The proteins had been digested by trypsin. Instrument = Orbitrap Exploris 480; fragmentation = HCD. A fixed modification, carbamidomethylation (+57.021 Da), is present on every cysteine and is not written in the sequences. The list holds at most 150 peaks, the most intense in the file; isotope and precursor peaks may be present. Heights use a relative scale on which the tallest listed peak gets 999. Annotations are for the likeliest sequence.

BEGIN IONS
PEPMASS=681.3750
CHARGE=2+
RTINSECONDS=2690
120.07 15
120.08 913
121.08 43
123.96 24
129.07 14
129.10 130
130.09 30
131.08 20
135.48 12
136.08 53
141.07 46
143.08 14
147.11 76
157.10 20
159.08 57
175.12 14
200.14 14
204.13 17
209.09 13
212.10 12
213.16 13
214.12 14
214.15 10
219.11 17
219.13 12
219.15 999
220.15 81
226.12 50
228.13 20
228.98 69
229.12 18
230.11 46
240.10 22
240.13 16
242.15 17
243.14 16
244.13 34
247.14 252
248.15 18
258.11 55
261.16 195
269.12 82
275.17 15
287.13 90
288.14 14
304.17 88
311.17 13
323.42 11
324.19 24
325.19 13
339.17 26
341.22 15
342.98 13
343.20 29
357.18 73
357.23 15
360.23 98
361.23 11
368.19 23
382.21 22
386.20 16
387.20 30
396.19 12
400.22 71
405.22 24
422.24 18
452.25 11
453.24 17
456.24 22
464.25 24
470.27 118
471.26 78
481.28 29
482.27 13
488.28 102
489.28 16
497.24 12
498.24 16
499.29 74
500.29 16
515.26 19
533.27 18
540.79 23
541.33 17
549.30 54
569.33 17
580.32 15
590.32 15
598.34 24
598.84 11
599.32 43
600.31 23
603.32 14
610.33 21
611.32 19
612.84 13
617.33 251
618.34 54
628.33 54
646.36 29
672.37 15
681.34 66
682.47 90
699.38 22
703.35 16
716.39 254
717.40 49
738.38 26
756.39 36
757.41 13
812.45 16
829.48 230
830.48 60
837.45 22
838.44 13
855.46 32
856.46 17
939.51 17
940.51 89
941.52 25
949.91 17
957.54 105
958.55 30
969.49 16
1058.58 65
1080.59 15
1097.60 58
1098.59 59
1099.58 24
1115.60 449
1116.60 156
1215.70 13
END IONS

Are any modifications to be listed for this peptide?
No.

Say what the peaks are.
y_1 +K = 147.11 | y_2 +N = 261.16 | y_4 +QV = 488.28 | y_5 +E = 617.33 | y_6 +V = 716.39 | y_7 +L = 829.48 | y_8 +Q = 957.54 | y_9 +T = 1058.58 | y_10 +G = 1115.60 | b_2 +FV = 247.14 | b_3 +G = 304.17 | b_4 +T = 405.22 | b_5 +Q = 533.27 | b_6 +L = 646.36 | y_1-H2O = 129.10 | y_1-NH3 = 130.09 | y_2-H2O = 243.14 | y_2-NH3 = 244.13 | y_3-NH3 = 343.20 | y_4-NH3 = 471.26 | y_5-H2O = 599.32 | y_7-NH3 = 812.45 | y_8-NH3 = 940.51 | y_8-H2O++ = 470.27 | y_10-H2O = 1097.60 | y_10-NH3 = 1098.59 | y_10-H2O++ = 549.30 | b_4-H2O = 387.20 | b_5-H2O = 515.26 | a_2 = 219.15 | parent-H2O++ = 672.37 | int(GT-CO) = 131.08 | int(GT-H2O) = 141.07 | int(VG) = 157.10 | int(GT) = 159.08 | int(QV-CO) = 200.14 | int(TQ-H2O) = 212.10 | int(LV) = 213.16 | int(VN) = 214.12 | int(QL-CO) = 214.15 | int(QV) = 228.13 | int(VE) = 229.12 | int(TQ) = 230.11 | int(EQ-H2O) = 240.10 | int(QL) = 242.15 | int(EQ) = 258.11 | int(GTQ-H2O) = 269.12 | int(GTQ) = 287.13 | int(VEQ-H2O) = 339.17 | int(QLV) = 341.22 | int(VEQ) = 357.18 | int(VGTQ) = 386.20 | int(GTQL) = 400.22 | int(VEQV) = 456.24 | immonium F = 120.08 | immonium F iso1 = 121.08 | a_2 iso1 = 220.15 | b_2 iso1 = 248.15 | int(GTQ) iso1 = 288.14 | y_6 iso1 = 717.40 | y_7 iso1 = 830.48 | y_10-NH3 iso1 = 1099.58 | y_10 iso1 = 1116.60

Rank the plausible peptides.
FVGTQLVEQVNK
Estimated confidence: secure, 99%

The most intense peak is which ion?
m/z 219.15 = a_2; the first 2 residues (FV), charge 1+, minus CO.